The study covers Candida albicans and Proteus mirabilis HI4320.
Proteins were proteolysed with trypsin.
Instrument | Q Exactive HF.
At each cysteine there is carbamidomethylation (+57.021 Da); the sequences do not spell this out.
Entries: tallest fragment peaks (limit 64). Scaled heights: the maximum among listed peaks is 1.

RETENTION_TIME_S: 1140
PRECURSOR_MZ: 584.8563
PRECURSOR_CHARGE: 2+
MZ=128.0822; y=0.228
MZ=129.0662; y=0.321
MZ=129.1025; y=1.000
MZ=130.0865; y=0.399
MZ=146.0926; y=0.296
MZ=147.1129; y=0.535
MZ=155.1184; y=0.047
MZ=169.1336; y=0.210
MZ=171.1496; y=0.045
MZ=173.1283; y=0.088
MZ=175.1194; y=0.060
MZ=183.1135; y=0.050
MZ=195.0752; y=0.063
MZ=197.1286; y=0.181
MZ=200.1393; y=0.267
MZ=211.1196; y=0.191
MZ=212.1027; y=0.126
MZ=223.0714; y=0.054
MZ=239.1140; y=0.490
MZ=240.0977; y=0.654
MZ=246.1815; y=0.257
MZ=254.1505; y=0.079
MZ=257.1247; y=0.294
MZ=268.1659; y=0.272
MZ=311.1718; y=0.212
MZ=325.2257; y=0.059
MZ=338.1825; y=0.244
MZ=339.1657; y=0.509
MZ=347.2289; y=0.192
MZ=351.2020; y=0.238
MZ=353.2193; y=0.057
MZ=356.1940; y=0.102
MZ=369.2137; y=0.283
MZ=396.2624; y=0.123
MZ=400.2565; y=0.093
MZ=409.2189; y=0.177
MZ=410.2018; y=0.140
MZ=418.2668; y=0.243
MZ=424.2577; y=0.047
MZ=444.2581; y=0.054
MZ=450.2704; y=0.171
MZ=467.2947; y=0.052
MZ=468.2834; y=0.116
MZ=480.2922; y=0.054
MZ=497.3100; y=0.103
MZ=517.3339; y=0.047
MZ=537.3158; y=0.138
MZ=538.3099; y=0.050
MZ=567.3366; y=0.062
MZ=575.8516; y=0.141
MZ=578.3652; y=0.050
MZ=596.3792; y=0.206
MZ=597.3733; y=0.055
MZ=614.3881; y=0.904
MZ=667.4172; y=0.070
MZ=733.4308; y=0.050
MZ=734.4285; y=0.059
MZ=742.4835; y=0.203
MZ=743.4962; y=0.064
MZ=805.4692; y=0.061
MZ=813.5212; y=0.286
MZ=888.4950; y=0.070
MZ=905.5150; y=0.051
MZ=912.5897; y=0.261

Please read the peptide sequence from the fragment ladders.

For the precursor at m/z 584.8563 in charge state 2+, the neutral mass is 1167.698 Da.

We read the y series from the C-terminus, starting from water plus a proton (19.018):
y1 147.1129: +128.0951 = K
y2 246.1815: +99.0686 = V
y3 347.2289: +101.0474 = T
y4 418.2668: +71.0379 = A
y5 517.3339: +99.0671 = V
y6 614.3881: +97.0542 = P
y7 742.4835: +128.0954 = K
y8 813.5212: +71.0377 = A
y9 912.5897: +99.0685 = V
From the end of the y ladder to the whole peptide (MH+): 256.12 = tentatively Q + Q

b ions, from the N-terminus, starting at a proton (1.007):
b2 257.1247: +256.1174 = tentatively Q + Q
b3 356.1940: +99.0693 = V

Sequence with mass gaps: <256.1174>VAKPVATVK.

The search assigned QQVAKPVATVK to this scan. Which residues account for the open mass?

Gap 256.1174 -> QQ (256.117)
Total: 1167.698 Da calculated, 1167.698 Da from the precursor.

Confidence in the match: secure, 99%
Fragment matches: y1-H2O = 129.1025; y1-NH3 = 130.0865; y1 = 147.1129; internal PV-CO = 169.1336; internal PV = 197.1286; internal AK = 200.1393; b2-H2O = 239.1140; b2-NH3 = 240.0977; y2 = 246.1815; b2 = 257.1247; internal PVA = 268.1659; internal KPV = 325.2257; b3-H2O = 338.1825; b3-NH3 = 339.1657; y3 = 347.2289; b3 = 356.1940; internal PVAT = 369.2137; internal VAKP = 396.2624; y4-H2O = 400.2565; b4-H2O = 409.2189; b4-NH3 = 410.2018; y4 = 418.2668; internal PVATV = 468.2834; y5 = 517.3339; b5-H2O = 537.3158; precursor-H2O^2+ = 575.8516; y6-H2O = 596.3792; y6 = 614.3881; b7-H2O = 733.4308; y7 = 742.4835; y8 = 813.5212; b9-H2O = 905.5150; y9 = 912.5897